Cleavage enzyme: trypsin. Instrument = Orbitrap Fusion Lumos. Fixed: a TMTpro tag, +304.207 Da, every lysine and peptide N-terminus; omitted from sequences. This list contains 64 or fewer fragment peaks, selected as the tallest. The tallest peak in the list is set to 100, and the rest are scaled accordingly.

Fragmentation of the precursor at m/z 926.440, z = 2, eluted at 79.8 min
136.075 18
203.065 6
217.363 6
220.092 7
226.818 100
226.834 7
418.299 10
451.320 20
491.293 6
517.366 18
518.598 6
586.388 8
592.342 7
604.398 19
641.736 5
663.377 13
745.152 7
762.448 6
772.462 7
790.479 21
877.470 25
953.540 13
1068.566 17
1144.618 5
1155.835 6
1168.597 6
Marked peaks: 220.092 y2 +SN, 418.299 b1 +L, 517.366 b2 +V, 604.398 b3 +S, 790.479 b4 +W, 953.540 b5 +Y, 1068.566 b6 +D, 203.065 y2-NH3, 586.388 b3-H2O, 772.462 b4-H2O, 136.075 imm(Y)
Top candidate: LVSWYDNETGYSN (high)
Theoretical neutral mass: 1850.8647 Da; Observed mass: 1850.865 Da; Cleavage: one end was not made by the enzyme